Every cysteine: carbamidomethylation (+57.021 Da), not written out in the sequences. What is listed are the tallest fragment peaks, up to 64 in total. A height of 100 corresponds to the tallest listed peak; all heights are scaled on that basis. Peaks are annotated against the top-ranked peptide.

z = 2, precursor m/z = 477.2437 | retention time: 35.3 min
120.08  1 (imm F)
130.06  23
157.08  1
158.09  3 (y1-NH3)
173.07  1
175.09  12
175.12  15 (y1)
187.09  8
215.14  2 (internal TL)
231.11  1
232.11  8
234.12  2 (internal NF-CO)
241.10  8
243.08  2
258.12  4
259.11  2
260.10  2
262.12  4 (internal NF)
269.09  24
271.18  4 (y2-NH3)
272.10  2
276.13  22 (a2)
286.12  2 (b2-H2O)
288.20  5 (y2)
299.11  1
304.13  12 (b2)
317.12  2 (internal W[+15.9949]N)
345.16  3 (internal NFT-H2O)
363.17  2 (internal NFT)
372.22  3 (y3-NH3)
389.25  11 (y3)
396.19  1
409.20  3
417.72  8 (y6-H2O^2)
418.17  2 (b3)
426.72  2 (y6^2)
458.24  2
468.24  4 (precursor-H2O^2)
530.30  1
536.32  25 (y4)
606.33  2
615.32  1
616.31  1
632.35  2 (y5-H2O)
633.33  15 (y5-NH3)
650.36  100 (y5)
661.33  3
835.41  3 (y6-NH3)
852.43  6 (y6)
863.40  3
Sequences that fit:
  TW[+15.9949]NFTLR 0.90
Formula: C44H64N12O12 | Mass error: -4.0 ppm | Bonds covered: 6 of 6 | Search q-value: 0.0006 | Protein: SusC-like TonB-dependent receptor (Fjoh_0736, A5FLZ8) | Position in protein: 933-939 | Protein's organism: Flavobacterium johnsoniae | Order not fixed by the main ion series: none

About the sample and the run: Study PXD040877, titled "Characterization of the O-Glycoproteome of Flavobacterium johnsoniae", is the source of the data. Sample organism: Flavobacterium johnsoniae UW101. Recorded for this sample: strain: UW101; extract: SDS-PAGE gel bands, trypsin digest. Proteins were proteolysed with trypsin. Which instrument? Orbitrap Fusion Lumos.